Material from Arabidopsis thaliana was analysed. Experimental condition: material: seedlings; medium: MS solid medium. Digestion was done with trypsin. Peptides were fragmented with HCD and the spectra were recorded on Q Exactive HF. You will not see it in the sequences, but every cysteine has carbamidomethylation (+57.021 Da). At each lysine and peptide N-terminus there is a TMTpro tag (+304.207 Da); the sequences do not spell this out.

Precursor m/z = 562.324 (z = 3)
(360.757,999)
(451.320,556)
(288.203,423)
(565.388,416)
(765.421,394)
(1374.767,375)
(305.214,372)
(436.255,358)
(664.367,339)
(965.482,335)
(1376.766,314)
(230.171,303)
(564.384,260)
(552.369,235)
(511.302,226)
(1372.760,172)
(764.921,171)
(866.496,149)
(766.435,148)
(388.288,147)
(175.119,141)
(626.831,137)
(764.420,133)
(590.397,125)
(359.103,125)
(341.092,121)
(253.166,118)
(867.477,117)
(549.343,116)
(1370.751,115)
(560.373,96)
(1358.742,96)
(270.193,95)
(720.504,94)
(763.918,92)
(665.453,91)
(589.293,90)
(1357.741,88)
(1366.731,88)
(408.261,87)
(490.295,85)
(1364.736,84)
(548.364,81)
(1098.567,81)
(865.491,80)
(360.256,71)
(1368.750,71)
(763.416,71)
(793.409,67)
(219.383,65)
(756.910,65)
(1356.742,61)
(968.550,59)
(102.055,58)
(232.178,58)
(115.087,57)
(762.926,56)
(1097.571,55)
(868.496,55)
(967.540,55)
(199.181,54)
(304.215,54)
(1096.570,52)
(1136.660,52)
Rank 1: MIDEGDLRK
ID confidence: 99%
Formula: C60[13C]14H127N15[15N]4O22S
Matched intensity: 33%
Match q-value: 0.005
Organism: Arabidopsis thaliana
Annotation: 102.055 is imm E, 304.215 is y_2^2+, 305.214 is whole tag, 360.757 is y_3^2+, 408.261 is a_1, 436.255 is b_1, 451.320 is y_1, 511.302 is y_6^2+, 549.343 is b_2, 590.397 is y_2-NH3, 664.367 is b_3, 720.504 is y_3, 793.409 is b_4